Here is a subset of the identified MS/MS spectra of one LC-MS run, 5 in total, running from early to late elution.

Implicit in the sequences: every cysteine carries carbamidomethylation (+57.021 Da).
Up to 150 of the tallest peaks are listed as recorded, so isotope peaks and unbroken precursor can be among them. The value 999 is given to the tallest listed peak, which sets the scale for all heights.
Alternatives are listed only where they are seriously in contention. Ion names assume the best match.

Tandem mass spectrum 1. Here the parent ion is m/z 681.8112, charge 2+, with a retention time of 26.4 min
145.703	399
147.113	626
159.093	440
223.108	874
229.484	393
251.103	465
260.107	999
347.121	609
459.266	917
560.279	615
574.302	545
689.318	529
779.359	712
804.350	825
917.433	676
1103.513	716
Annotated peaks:
159.093: Imm-W
260.107: b2+
459.266: y4+
689.318: y6+
804.350: y7+
917.433: y8+
1103.513: y9+
Proposed sequence: VCWLDDN[Deamidated]GVQR, 0.99

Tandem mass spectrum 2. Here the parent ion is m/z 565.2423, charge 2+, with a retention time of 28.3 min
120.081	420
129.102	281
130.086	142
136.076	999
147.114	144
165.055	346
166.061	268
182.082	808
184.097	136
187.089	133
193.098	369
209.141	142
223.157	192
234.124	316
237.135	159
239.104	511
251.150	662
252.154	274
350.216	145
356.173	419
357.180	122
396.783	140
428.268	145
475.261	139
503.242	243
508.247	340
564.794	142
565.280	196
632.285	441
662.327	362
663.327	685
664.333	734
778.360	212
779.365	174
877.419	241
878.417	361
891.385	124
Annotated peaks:
120.081: Imm-F
136.076: Imm-Y
182.082: y1+
239.104: y2+
356.173: b3+
357.180: b3+ iso1
503.242: b4+
632.285: b5+
891.385: b7+
Proposed sequence: FAHFEMQGY, 0.99

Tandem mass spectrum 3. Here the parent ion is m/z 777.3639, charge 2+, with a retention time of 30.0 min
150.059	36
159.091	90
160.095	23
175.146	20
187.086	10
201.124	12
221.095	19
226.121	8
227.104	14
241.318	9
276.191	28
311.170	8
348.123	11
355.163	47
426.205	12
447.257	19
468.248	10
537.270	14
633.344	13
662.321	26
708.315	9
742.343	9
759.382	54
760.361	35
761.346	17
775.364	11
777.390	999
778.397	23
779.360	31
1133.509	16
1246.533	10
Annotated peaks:
150.059: y1+
221.095: y2+
226.121: b2-H2O+
227.104: b2-NH3+
355.163: int. PEQ
468.248: int. PEQI
708.315: b6+
761.346: b7-H2O+
775.364: y7+
779.360: b7+
1133.509: b10+
Proposed sequence: DKDTTFAPEQISAM, 0.90

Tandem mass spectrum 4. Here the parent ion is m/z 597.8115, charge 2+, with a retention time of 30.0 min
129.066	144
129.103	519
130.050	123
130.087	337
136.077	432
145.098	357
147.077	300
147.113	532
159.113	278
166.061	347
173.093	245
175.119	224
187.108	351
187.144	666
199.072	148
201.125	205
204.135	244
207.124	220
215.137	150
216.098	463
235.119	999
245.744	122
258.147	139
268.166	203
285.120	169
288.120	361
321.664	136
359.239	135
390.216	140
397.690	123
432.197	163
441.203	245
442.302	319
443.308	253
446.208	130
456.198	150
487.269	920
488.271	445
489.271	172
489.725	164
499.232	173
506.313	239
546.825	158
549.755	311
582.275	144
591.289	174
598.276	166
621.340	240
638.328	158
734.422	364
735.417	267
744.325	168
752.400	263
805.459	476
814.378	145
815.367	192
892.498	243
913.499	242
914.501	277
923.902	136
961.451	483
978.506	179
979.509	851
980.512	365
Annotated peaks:
175.119: y1+
199.072: b2-NH3+
216.098: b2+
285.120: b3-H2O+
359.239: y3+
489.271: int. LDFI
506.313: y4+
621.340: y5+
734.422: y6+
805.459: y7+
892.498: y8+
979.509: y9+
980.512: y9+ iso1
Proposed sequence: TNSSALDFIAR, 0.99

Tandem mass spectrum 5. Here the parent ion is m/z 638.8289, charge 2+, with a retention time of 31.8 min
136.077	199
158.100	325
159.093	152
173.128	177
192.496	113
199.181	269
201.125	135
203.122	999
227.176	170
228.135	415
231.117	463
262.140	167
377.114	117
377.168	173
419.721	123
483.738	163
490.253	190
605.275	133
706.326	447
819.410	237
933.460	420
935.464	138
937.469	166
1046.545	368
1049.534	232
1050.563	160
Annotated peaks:
203.122: a2+
228.135: int. IN
231.117: b2+
262.140: y2+
377.168: y3+
490.253: y4+
605.275: y5+
706.326: y6+
819.410: y7+
933.460: y8+
1046.545: y9+
Proposed sequence: MVINITDIDDK, 0.99

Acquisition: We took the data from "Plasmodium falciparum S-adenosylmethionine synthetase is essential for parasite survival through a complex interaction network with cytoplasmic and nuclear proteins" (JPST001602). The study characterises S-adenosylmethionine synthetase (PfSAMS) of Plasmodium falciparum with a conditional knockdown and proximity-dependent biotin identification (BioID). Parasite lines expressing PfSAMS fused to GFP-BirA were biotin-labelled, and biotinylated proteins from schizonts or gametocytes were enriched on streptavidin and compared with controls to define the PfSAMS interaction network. Conditions of this sample: organism: Plasmodium falciparum; strain: NF54; extract: streptavidin pull-down of biotinylated proteins; method: nanoLC-MS/MS Orbitrap Exploris 480 DDA positive mode. Protease for the digest: trypsin. Fragmentation type: HCD.